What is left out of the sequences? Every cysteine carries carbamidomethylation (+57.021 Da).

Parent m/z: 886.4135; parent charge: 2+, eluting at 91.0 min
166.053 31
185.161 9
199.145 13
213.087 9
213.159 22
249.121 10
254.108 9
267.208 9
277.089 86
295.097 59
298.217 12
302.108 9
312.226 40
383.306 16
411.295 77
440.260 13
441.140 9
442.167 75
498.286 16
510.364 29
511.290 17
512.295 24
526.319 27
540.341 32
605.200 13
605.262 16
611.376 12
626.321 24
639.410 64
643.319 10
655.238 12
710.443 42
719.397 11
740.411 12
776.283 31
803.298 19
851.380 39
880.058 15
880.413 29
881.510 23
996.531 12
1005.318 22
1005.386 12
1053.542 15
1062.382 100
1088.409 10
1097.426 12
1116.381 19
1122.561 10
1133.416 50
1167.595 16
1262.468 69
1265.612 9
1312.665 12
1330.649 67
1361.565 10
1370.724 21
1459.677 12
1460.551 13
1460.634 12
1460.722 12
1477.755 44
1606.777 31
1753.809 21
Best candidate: IVVVVEAGNDGNYFEM(+15.99) (99%)
Modifications: oxidation on M16; Chemical formula: C78H118N18O27S; Theoretical neutral mass: 1770.8135 Da; Error: -0.6 ppm; Intensity explained: 64%; Bonds covered: 13 of 15; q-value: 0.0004; Precursor neutral mass: 1770.812 Da; Peptide ends: one end was not made by the enzyme
Peak assignments:
y1 166.053
VV internal 199.145
b2 213.159
y2-H2O 277.089
y2 295.097
b3 312.226
b4 411.295
y3 442.167
b5 510.364
b6 639.410
b7 710.443
y6 776.283
b9 881.510
b10 996.531
b11 1053.542
y9 1062.382
y10-NH3 1116.381
y10 1133.416
b12 1167.595
y11 1262.468
b13-H2O 1312.665
b13 1330.649
b14-NH3 1460.722
b14 1477.755
b15 1606.777

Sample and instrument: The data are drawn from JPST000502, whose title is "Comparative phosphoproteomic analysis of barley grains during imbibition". Conditions of this sample: organism: Hordeum vulgare; strain: Golden Promise; material: embryo; extract: phosphopeptide enrichment (HAMMOC, titania). Proteolysis: trypsin. The instrument in this experiment was TripleTOF 5600.